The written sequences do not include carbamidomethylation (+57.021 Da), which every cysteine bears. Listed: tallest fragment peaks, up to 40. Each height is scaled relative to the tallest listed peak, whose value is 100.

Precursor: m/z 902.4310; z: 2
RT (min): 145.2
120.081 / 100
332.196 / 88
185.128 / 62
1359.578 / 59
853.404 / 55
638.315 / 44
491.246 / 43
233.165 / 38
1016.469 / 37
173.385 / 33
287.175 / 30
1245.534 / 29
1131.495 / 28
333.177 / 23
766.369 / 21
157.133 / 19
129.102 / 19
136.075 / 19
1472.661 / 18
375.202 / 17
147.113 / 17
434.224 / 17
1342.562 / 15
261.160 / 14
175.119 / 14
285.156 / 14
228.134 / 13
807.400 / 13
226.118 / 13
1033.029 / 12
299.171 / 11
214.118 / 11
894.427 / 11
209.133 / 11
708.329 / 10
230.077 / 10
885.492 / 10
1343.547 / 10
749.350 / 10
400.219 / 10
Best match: LAFLNNDYSQFGTGT(+27.99)K (confidence 85%)
Calculated mass: 1802.8475 Da
Explained intensity: 79%
Cleavages seen: 13 of 15
Observed mass: 1802.847 Da
Fragment matches:
120.081  imm F
129.102  y1-18
136.075  imm Y
147.113  y1
157.133  a2
185.128  b2
228.134  internal-LN
230.077  internal-ND
233.165  internal-FL-28
261.160  internal-FL
332.196  b3
333.177  y3
375.202  internal-FLN
434.224  y4
491.246  y5
638.315  y6
749.350  y7-17
766.369  y7
853.404  y8
1016.469  y9
1131.495  y10
1245.534  y11
1342.562  y12-17
1359.578  y12
1472.661  y13

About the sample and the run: Label-free metaproteomics of stool microbes from healthy volunteers and ulcerative colitis patients, run in parallel with 16S rRNA sequencing, to find proteins differing between the groups. A subset of samples was also enriched with a biotinylated fluorophosphonate probe to profile active serine hydrolases. Recorded for this sample: organism: human gut microbiota; material: fecal microbes (stool). Proteolytic enzyme: trypsin. Spectra were acquired by HCD fragmentation; the instrument was Orbitrap Fusion.